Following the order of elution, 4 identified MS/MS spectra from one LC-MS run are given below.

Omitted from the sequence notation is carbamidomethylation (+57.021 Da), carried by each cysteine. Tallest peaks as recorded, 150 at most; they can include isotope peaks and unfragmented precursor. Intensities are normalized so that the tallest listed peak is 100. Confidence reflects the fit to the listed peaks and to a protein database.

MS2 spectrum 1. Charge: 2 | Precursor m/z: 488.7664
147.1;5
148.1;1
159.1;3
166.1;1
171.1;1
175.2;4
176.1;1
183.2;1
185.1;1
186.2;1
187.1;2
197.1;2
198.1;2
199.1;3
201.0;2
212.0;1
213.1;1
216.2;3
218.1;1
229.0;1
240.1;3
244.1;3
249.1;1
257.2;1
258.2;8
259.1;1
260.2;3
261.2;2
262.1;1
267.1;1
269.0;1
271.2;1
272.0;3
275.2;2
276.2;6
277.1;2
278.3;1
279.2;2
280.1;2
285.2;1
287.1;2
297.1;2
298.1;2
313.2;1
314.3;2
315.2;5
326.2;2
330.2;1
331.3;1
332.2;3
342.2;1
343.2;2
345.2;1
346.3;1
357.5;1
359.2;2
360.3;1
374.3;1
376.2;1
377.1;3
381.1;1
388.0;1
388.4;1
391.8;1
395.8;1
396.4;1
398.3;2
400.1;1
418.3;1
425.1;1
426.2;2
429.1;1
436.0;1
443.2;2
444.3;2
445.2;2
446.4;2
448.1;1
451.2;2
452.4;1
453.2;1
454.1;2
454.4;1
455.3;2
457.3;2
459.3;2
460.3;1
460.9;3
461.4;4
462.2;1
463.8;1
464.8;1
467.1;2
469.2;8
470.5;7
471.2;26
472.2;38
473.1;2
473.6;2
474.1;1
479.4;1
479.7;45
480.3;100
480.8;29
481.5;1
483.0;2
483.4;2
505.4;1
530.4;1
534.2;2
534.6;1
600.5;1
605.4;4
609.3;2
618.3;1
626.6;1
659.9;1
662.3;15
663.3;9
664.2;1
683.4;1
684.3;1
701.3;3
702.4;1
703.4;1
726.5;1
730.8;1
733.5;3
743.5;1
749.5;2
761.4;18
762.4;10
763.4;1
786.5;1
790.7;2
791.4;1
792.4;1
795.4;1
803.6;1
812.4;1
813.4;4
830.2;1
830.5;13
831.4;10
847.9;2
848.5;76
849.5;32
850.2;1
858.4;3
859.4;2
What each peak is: y1+ 147.1, y2+ 276.2, y3+ 377.1, y5+ 605.4, y6+ 662.3, y7+ 761.4, y8+ 848.5, b2+ 216.2, b3+ 315.2, b7+ 701.3, b8+ 830.5, y2-H2O+ 258.2, y3-H2O+ 359.2, b2-NH3+ 199.1, b3-H2O+ 297.1, b5-H2O+ 469.2, b8-NH3+ 813.4, parent-H2O++ 479.7, y3-H2O+ iso1 360.3, b7+ iso1 702.4, y7+ iso1 762.4, y8+ iso1 849.5
Call: KSVGDLTEK
P(correct): 99%
Chemical formula: C41H73N11O16
Matched intensity: 40%
Cleavages seen: 7 of 8
Source protein: Phosphoglycerate kinase (AB1Y20_022475, A0AB34JJ34)
Location: 88-96
Measured neutral mass: 975.518 Da

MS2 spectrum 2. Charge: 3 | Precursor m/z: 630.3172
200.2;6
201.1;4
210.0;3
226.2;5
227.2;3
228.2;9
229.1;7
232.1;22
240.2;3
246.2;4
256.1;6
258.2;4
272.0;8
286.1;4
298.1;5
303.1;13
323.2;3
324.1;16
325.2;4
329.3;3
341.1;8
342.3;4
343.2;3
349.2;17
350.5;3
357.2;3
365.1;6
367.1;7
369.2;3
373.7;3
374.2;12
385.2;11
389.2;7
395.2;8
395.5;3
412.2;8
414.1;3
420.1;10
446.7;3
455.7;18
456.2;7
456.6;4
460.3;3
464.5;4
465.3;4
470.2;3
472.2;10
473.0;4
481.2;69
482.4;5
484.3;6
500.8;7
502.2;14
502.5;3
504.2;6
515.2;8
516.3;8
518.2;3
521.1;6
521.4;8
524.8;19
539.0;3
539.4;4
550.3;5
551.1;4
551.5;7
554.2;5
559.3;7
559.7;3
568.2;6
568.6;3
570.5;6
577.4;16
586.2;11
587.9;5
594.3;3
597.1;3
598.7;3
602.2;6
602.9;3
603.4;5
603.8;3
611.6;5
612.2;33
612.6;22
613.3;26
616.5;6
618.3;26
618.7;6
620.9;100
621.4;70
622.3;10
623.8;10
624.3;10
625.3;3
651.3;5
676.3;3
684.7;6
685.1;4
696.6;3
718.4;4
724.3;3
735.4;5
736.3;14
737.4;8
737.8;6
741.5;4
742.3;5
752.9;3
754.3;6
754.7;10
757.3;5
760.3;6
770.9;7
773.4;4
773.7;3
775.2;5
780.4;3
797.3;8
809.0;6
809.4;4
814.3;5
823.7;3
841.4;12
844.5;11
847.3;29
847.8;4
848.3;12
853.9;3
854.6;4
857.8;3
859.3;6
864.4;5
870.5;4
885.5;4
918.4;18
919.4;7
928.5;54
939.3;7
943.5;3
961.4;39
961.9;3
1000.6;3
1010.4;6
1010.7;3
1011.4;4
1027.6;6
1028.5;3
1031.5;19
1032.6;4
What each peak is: y3+ 349.2, y4+ 420.1, y5+ 521.4, y6+ 622.3, y7+ 736.3, y8+ 864.4, y9+ 961.4, y9++ 481.2, y10++ 524.8, b8+ 841.4, b9+ 928.5, b11++ 577.4, y9-H2O++ 472.2, b9-H2O++ 455.7, y7+ iso1 737.4
Call: QRVEAGLSSPQNTTASSR
P(correct): 99%
Chemical formula: C75H129N27O30
Matched intensity: 23%
Cleavages seen: 8 of 17
Measured neutral mass: 1887.930 Da

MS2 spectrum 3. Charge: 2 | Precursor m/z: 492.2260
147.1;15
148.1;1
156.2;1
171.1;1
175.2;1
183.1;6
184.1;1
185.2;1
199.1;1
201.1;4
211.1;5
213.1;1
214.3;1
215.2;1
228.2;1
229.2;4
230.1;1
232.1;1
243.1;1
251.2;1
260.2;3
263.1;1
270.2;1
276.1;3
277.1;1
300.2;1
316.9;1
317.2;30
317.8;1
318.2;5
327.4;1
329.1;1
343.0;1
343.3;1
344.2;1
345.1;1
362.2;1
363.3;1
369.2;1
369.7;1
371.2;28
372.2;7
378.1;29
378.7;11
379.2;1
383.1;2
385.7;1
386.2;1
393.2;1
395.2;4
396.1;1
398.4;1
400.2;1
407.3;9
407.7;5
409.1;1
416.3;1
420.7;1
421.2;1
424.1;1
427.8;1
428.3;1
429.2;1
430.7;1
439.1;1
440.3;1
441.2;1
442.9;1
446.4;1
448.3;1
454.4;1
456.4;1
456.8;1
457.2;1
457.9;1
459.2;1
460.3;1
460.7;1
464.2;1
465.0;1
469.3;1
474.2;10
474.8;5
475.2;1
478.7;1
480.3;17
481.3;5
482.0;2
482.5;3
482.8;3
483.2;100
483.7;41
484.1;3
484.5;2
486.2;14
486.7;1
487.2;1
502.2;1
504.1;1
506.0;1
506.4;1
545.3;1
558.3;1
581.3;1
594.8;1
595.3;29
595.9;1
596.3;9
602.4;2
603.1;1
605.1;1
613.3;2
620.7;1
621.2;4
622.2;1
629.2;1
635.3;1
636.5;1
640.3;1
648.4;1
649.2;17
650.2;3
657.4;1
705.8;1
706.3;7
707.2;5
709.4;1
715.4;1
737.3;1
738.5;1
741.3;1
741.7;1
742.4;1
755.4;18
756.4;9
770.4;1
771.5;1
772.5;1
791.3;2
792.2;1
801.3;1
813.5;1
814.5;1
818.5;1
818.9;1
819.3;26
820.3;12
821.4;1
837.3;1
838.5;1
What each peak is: y1+ 147.1, y2+ 260.2, y3+ 317.2, y4+ 480.3, y5+ 595.3, y6+ 755.4, y6++ 378.1, b2+ 229.2, b2-H2O+ 211.1, b3-H2O+ 371.2, b4-H2O+ 486.2, b5-H2O+ 649.2, b6-H2O+ 706.3, b7-H2O+ 819.3, a2+ 201.1, parent-H2O++ 483.2, b3-H2O+ iso1 372.2, y4+ iso1 481.3, b5-H2O+ iso1 650.2, y6+ iso1 756.4, b7-H2O+ iso1 820.3
Call: EVCDYGIK
P(correct): 99%
Chemical formula: C42H66N10O15S
Matched intensity: 64%
Cleavages seen: 6 of 7
Source protein: Adenosylhomocysteinase (AB1Y20_002064, A0AB34J6W0)
Location: 135-142
Measured neutral mass: 982.437 Da

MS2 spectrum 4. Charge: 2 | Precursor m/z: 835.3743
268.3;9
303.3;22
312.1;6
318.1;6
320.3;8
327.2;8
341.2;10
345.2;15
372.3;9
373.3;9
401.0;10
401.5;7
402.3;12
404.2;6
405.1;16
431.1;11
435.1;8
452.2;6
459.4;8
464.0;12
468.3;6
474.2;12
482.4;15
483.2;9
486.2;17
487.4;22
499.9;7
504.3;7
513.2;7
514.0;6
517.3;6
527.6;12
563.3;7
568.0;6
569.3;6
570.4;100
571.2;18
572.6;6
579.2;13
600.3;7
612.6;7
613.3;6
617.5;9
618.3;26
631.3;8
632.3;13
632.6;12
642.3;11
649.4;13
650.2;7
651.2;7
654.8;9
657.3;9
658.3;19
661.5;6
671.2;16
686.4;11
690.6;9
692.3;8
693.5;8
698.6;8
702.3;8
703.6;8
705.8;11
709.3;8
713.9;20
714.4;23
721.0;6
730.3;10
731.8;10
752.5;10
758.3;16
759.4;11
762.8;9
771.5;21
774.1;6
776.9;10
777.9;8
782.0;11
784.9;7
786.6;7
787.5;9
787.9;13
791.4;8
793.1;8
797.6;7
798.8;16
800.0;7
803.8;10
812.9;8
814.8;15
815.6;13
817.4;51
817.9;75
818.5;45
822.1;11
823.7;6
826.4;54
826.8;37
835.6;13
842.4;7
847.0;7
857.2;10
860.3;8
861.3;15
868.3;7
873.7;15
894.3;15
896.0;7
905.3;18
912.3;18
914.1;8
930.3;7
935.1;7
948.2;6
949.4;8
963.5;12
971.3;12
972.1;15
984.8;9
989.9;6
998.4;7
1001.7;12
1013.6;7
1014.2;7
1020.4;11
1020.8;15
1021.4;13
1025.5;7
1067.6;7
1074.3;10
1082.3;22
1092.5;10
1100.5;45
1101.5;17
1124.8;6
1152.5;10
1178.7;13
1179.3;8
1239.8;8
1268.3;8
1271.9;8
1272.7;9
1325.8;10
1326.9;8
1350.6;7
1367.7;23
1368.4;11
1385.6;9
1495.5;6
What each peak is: y2+ 303.3, y3+ 402.3, y5+ 570.4, y6+ 657.3, y7+ 758.3, y8+ 905.3, y9+ 1020.4, y11+ 1178.7, y12+ 1325.8, y13++ 713.9, b3+ 345.2, b5+ 579.2, b8+ 912.3, b10+ 1100.5, b13+ 1367.7, b14+ 1495.5, b3-H2O+ 327.2, b4-H2O+ 474.2, b6-H2O+ 632.3, b8-H2O+ 894.3, b13-NH3+ 1350.6, parent-H2O++ 826.4, y5+ iso1 571.2, b10+ iso1 1101.5, y12+ iso1 1326.9
Call: DQTFSADM(+15.99)TSPAVQR
P(correct): 99%
Chemical formula: C68H108N20O27S
Matched intensity: 27%
Cleavages seen: 12 of 14
Source protein: Aminopeptidase N (AB1Y20_007280, A0AB34IX24)
Location: 362-376
Measured neutral mass: 1668.734 Da

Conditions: The sample analysed here came from Prymnesium parvum. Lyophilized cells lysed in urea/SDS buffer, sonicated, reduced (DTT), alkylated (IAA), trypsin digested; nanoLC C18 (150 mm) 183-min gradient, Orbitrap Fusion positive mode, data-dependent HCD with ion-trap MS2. The digesting enzyme was trypsin. Spectra from Orbitrap Fusion, fragmentation method CID. The fragment scans are low resolution (about ±0.5 m/z).